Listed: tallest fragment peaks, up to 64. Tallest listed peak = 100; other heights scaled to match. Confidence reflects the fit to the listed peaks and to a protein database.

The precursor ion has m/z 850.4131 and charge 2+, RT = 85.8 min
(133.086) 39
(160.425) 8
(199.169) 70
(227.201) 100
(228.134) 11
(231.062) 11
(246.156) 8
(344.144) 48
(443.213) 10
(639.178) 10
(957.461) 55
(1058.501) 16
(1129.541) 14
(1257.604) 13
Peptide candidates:
1. DDLVQATPENIEEAR (confidence 99%)
Modifications: none | Molecular formula: C70H114N20O29 | Error: +3.3 ppm | Share of listed intensity explained: 45% | From protein: Inter-alpha-trypsin inhibitor heavy chain H3 (ITIH3, A0A8P0SJ97) | Taxon: Canis lupus
Peak annotations:
(133.086) 39 [?]
(160.425) 8 [?]
(199.169) 70 [?]
(227.201) 100 [?]
(228.134) 11 [internal-VQ]
(231.062) 11 [b2+]
(246.156) 8 [y2+]
(344.144) 48 [b3+]
(443.213) 10 [b4+]
(639.178) 10 [?]
(957.461) 55 [y8+]
(1058.501) 16 [y9+]
(1129.541) 14 [y10+]
(1257.604) 13 [y11+]

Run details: The sample was taken from Canis lupus familiaris. Serum from healthy and Leishmania-infected dogs was pooled and processed by enrichment and fractionation to build a DDA spectral library for later SWATH-MS. Sample conditions: material: serum; extract: SCX elution 100 mM NH4HCO3. The proteins had been digested by trypsin. Spectra were acquired on Q Exactive.